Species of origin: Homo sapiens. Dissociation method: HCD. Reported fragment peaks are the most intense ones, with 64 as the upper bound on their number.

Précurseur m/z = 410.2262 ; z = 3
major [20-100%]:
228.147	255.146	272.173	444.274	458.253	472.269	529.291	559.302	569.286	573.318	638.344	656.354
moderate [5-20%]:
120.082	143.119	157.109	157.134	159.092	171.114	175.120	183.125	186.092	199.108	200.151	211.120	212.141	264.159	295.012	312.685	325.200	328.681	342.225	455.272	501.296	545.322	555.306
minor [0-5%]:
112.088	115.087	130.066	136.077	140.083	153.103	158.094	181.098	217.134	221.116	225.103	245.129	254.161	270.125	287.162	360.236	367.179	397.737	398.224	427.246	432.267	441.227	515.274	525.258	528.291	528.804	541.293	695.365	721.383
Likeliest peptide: RAPFTPTWPR (prob. 99%)
Modified residues: none | Chemical formula: C58H85N17O13 | Calculated monoisotopic mass: 1227.6513 Da | Cleavages seen: 8 of 9 | Protein's organism: Homo sapiens
Assignments:
ion	m/z
y1	175.120
y2	272.173
y3	458.253
y4	559.302
y5	656.354
y5++	328.681
b2	228.147
b3	325.200
b4	472.269
b5	573.318
b5++	287.162
y1-H2O	157.109
y1-NH3	158.094
y2-H2O	254.161
y2-NH3	255.146
y3-NH3	441.227
y3-NH3++	221.116
y4-H2O	541.293
y5-H2O	638.344
b2-NH3	211.120
b5-H2O	555.306
a2	200.151
a4	444.274
a5	545.322
internal TP-CO	171.114
internal TP-H2O	181.098
internal TP	199.108
internal PF-CO	217.134
internal PF	245.129
imm R-NH3	112.088
imm F	120.082
imm W	159.092